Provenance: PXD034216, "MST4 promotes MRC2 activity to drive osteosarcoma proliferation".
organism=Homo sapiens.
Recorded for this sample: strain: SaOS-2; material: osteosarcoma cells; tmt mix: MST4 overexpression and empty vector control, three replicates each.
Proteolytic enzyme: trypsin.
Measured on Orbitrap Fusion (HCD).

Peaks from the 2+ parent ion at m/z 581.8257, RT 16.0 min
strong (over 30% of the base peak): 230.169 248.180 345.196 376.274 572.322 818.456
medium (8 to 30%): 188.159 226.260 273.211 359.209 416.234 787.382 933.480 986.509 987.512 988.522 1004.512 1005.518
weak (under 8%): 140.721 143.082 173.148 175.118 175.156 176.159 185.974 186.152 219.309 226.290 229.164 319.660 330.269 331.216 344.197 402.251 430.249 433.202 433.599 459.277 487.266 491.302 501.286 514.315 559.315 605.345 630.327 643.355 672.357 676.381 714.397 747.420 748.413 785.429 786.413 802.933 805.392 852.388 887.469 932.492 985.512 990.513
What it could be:
* (tmt)-N(deam)AAANDK(tmt) (prob. 0.99)
Theoretical neutral mass: 1161.6395 Da | Error: -2.3 ppm | Intensity explained: 46% | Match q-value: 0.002 | From protein: Cytoplasmic dynein 1 heavy chain 1 (DYNC1H1, Q14204) | Taxon: Homo sapiens
Interpreted peaks: tag ion at 230.169 | b1 at 345.196 | y1 at 376.274 | b2 at 416.234 | a3 at 459.277 | b3 at 487.266 | y2 at 491.302 | y3 at 605.345 | b5 at 672.357 | y4 at 676.381 | y5 at 747.420 | b6 at 787.382 | y6 at 818.456